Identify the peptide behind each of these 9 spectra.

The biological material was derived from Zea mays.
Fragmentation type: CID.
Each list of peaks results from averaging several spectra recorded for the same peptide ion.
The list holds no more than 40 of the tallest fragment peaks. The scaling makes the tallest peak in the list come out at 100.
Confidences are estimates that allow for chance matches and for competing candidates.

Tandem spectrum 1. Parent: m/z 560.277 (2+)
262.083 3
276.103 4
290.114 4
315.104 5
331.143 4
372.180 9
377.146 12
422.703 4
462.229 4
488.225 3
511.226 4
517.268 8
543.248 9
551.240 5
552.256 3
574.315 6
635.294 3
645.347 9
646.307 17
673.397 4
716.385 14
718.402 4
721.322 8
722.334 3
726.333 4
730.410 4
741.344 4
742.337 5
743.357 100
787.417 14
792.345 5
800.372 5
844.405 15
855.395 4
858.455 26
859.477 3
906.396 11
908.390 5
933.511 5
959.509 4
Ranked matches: {"C[Carbamidomethyl]TAAAALQGEK": "very high"}
Modifications: carbamidomethylation on C1 | Chemical formula: C45H78N14O17S
Identified fragments: 858.455: y9, 844.405: b9, 716.385: y7, 787.417: y8, 645.347: y6, 574.315: y5, 315.104: b3-H2O, 959.509: y10, 262.083: b2

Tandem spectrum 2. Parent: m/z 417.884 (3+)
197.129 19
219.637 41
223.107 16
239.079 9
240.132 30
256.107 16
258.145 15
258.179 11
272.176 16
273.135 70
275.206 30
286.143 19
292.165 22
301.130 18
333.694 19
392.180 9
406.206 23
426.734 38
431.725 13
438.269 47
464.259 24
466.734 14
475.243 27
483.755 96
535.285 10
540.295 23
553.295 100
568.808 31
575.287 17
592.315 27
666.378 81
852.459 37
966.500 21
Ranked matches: {"DGINWLDYKK": "very high"}
Modifications: none | Chemical formula: C58H86N14O17
Identified fragments: 553.295: y4, 483.755: y7^2, 666.378: y5, 273.135: internal NW-CO, 438.269: y3, 219.637: y3^2, 426.734: y6^2, 852.459: y6, 568.808: y9^2, 275.206: y2, 475.243: y7-NH3^2, 540.295: y8^2, 292.165: internal YK, 966.500: y7, 333.694: y5^2, 301.130: internal NW, 258.145: a3, 258.179: y2-NH3, 535.285: y4-H2O, 392.180: internal LDY

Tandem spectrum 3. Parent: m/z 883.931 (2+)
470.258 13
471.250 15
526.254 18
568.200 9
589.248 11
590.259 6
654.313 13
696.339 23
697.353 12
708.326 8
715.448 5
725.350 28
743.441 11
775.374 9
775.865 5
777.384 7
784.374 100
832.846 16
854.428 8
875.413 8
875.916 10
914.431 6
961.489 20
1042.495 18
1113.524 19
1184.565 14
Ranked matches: {"AQPNTAAASTSAPEPPEK": "high"}
Modifications: none | Chemical formula: C74H119N21O29
Identified fragments: 784.374: y16^2, 725.350: b8, 696.339: y6, 1113.524: y11, 1042.495: y10, 526.254: internal PNTAAA, 1184.565: y12, 470.258: y4, 654.313: b7, 697.353: a8, 875.916: p-NH3^2 13C, 775.374: y16-H2O^2, 708.326: b8-NH3, 854.428: y8, 875.413: p-NH3^2, 775.865: y16-NH3^2

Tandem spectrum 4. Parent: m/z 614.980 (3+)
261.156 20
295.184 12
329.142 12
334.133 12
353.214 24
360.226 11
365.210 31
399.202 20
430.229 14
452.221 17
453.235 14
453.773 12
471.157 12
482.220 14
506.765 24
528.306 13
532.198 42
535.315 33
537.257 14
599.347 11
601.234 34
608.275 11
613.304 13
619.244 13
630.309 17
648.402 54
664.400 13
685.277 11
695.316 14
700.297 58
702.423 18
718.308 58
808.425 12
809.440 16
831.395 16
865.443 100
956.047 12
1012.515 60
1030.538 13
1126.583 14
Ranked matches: {"AC[Carbamidomethyl]SNVSVLFGC[Carbamidomethyl]LGIAFK": "very high"}
Modifications: carbamidomethylation on C2 and carbamidomethylation on C11 | Chemical formula: C82H131N21O23S2
Identified fragments: 865.443: y8, 1012.515: y9, 718.308: b7, 700.297: b7-H2O, 648.402: y6, 532.198: b5, 601.234: b6-H2O, 535.315: y5, 365.210: y3, 506.765: y9^2, 261.156: internal LF, 831.395: b8, 619.244: b6, 808.425: y7, 360.226: internal VLF

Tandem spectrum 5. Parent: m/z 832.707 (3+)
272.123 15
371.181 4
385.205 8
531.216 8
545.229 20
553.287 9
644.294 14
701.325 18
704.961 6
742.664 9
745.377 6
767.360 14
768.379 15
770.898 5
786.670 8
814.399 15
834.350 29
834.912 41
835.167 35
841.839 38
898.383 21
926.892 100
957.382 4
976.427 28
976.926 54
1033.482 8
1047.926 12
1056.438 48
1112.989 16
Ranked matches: {"AAELC[Carbamidomethyl]VGLGSNMEMHEPSNQGHK": "high"}
Modifications: carbamidomethylation on C5 | Chemical formula: C101H162N32O36S3
Identified fragments: 926.892: y17^2, 976.926: y18^2 13C, 1056.438: y19^2, 841.839: y15^2, 976.427: y18^2, 898.383: y16^2, 545.229: b5, 701.325: b7, 1112.989: y20^2, 272.123: b3, 814.399: b8, 644.294: b6, 767.360: y7, 1047.926: y19-NH3^2, 385.205: b4, 1033.482: y9, 957.382: b18^2

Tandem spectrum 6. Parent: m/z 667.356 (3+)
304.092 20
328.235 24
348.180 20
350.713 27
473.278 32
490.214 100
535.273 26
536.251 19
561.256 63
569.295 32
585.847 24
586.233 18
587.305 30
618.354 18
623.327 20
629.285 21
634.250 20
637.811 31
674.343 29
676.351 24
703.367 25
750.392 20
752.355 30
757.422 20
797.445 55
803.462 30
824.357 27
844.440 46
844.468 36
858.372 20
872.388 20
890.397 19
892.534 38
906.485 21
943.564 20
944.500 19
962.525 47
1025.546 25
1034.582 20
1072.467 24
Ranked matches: {"APALSFPIIDMGLLAGEER": "high"}
Modifications: none | Chemical formula: C90H146N22O27S
Identified fragments: 490.214: y4, 561.256: y5, 797.445: b8, 844.440: y8, 892.534: b9-H2O, 569.295: b6-H2O, 587.305: b6, 674.343: y6, 1025.546: b10, 1072.467: y10-H2O, 304.092: internal DMG

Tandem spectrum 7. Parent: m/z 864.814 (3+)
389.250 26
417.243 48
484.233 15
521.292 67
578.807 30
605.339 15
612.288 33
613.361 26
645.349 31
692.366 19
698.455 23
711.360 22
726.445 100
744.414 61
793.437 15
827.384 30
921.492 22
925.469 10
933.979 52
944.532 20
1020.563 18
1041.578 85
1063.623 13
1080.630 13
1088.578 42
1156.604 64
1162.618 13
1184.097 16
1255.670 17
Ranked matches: {"AVVFPVLPASVEQVDPTVVEIVER": "high"}
Modifications: none | Chemical formula: C119H194N28O36
Identified fragments: 726.445: b7, 1041.578: y9, 521.292: y9^2, 1156.604: y10, 744.414: y6, 933.979: y17^2, 417.243: b4, 1088.578: y20^2, 612.288: internal PASVEQ, 645.349: y5, 578.807: y10^2, 389.250: a4, 613.361: b6, 698.455: a7, 944.532: y8, 692.366: y12^2, 1255.670: y11, 484.233: internal PASVE, 1080.630: b11, 925.469: y17-NH3^2

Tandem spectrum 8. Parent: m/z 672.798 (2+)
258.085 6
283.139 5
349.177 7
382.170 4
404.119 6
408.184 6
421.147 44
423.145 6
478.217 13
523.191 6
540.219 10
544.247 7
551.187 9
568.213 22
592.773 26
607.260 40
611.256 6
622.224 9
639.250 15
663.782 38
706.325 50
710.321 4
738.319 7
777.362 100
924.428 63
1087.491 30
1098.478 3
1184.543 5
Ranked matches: {"C[Carbamidomethyl]PYFAVEESSR": "very high"}
Modifications: carbamidomethylation on C1 | Chemical formula: C58H85N15O20S
Identified fragments: 777.362: y7, 924.428: y8, 706.325: y6, 421.147: b3, 607.260: y5, 663.782: p-H2O^2, 1087.491: y9, 592.773: y10^2, 568.213: b4, 639.250: b5, 478.217: y4, 540.219: a4, 544.247: y9^2, 738.319: b6, 349.177: y3, 611.256: a5, 408.184: internal PYF, 258.085: b2, 1184.543: y10, 382.170: internal YFA, 710.321: a6

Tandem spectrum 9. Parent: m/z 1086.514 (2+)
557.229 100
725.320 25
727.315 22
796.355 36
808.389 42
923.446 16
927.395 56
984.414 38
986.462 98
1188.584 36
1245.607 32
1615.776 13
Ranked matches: {"AEPMQPAAMGPPAGNFGASATAK": "high"}
Modifications: none | Chemical formula: C93H146N26O30S2
Identified fragments: 557.229: b5, 986.462: y21^2, 927.395: b9, 808.389: y18^2, 984.414: b10, 1188.584: y13, 796.355: b8, 1245.607: y14, 725.320: b7, 923.446: y10, 1615.776: y18